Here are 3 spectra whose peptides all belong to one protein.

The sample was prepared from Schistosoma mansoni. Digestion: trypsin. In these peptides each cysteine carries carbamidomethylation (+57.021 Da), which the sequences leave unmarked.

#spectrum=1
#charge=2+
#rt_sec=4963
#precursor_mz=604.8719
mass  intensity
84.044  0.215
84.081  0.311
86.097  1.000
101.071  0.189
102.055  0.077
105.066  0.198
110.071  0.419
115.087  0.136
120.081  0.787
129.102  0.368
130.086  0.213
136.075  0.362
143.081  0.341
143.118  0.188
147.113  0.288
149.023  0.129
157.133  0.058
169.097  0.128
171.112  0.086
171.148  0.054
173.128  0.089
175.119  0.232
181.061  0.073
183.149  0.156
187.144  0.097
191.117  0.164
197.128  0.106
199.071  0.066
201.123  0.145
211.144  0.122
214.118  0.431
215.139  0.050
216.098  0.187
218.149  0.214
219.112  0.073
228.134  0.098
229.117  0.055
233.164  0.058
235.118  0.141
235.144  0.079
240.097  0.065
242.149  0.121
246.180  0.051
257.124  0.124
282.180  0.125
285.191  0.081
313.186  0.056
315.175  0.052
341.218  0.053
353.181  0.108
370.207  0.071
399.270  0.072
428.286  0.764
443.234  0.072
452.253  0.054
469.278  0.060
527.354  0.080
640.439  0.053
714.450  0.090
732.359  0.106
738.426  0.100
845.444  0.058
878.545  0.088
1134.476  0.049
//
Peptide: AAAVQQLVPLAK
Confidence: very strong
Could also be: none close
Fragment assignments:
- 84.044: Q-NH3 immonium
- 84.081: K-NH3 immonium
- 86.097: L/I immonium
- 101.071: Q immonium
- 115.087: a2
- 129.102: y1-H2O
- 130.086: y1-NH3
- 143.081: b2
- 147.113: y1
- 201.123: y2-NH3
- 214.118: b3
- 218.149: y2
- 242.149: AAV internal
- 282.180: PLA internal
- 285.191: a4
- 313.186: b4
- 341.218: QLV internal
- 370.207: QQL internal
- 428.286: y4
- 469.278: VQQL internal
- 527.354: y5
- 640.439: y6

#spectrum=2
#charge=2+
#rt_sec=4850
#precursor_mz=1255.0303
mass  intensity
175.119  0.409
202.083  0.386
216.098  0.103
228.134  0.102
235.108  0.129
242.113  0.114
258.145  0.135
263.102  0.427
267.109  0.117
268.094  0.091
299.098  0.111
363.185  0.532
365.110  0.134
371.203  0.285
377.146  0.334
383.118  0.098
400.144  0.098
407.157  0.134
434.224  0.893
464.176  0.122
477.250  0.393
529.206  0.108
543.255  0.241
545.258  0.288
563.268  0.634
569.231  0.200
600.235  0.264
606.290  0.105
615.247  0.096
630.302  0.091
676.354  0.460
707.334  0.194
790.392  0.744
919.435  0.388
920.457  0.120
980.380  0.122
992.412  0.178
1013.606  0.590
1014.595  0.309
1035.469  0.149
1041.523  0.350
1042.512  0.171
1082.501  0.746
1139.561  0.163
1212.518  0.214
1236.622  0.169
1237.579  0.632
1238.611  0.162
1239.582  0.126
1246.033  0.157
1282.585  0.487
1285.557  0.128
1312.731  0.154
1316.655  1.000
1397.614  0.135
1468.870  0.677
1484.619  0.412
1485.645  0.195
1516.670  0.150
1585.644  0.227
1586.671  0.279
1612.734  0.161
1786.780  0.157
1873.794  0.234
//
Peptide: FDNSTASSNTSDAEYENLEASEK
Confidence: very strong
Could also be: none close
Fragment assignments:
- 202.083: NS internal
- 216.098: NT internal
- 228.134: NL internal
- 235.108: a2
- 258.145: y2-H2O
- 263.102: b2
- 363.185: y3
- 377.146: b3
- 407.157: YEN internal
- 434.224: y4
- 464.176: b4
- 545.258: y5-H2O
- 563.268: y5
- 676.354: y6
- 790.392: y7
- 919.435: y8
- 1082.501: y9
- 1246.033: p-H2O²⁺
- 1282.585: y11
- 1397.614: y12
- 1484.619: y13
- 1786.780: y16
- 1873.794: y17

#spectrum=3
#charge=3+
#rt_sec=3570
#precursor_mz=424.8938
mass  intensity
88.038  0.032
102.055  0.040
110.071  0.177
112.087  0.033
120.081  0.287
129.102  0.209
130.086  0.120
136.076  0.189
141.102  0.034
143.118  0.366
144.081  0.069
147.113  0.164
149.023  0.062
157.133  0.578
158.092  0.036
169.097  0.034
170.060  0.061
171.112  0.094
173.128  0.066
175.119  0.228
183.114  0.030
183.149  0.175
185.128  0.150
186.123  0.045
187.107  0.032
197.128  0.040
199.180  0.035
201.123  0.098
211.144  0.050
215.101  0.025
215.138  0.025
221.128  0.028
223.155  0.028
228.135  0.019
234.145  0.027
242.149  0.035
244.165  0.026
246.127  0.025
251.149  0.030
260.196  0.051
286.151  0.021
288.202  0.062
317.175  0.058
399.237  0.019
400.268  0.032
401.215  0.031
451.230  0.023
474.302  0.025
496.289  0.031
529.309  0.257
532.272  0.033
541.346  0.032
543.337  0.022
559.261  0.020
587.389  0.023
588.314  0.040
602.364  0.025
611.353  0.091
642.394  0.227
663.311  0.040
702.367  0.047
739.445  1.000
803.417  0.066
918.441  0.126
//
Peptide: ALAVDTNYHLR
Confidence: very strong
Could also be: none close
Fragment assignments:
- 88.038: D immonium
- 110.071: H immonium
- 112.087: R-NH3 immonium
- 136.076: Y immonium
- 157.133: a2
- 158.092: y1-NH3
- 175.119: y1
- 185.128: b2
- 286.151: y4-NH3²⁺
- 288.202: y2
- 401.215: y10³⁺
- 702.367: y5
- 803.417: y6
- 918.441: y7

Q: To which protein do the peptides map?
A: Serine/threonine-protein phosphatase 4 regulatory subunit 4-like (A0A5K4F325).

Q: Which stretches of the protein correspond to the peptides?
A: FDNSTASSNTSDAEYENLEASEK (16-38), AAAVQQLVPLAK (202-213), ALAVDTNYHLR (588-598).

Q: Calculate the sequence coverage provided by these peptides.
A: Of the 749 residues in the protein, the peptides cover 46, or 6%.